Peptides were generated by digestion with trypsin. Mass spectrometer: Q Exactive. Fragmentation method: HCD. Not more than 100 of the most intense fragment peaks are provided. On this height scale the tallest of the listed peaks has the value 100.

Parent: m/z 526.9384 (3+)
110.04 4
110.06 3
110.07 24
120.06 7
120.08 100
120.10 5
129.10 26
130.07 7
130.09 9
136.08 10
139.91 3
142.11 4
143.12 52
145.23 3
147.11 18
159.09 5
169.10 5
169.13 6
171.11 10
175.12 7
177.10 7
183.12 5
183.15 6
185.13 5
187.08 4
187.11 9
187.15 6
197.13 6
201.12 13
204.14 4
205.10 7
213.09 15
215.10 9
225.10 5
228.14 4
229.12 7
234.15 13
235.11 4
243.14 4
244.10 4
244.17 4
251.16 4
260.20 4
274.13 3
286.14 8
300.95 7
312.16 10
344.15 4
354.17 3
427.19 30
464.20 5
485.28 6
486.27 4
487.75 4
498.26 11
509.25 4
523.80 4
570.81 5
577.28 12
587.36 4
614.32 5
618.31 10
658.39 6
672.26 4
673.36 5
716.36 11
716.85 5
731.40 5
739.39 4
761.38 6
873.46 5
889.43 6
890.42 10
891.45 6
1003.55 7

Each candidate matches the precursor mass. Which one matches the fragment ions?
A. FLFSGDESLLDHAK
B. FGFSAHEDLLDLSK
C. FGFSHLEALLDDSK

C. b and y ions matched to peaks: 3 for A, 7 for B and 11 for C.

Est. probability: 0.99
Ions assigned: 147.11 is y1, 234.15 is y2, 464.20 is y4, 577.28 is y5, 1003.55 is y9, 570.81 is y10²⁺, 614.32 is y11²⁺, 716.36 is y13²⁺, 205.10 is b2, 889.43 is b8, 716.85 is b13²⁺, 129.10 is y1-H2O, 130.09 is y1-NH3, 177.10 is a2, 344.15 is int(LDD), 110.07 is H immonium, 120.08 is F immonium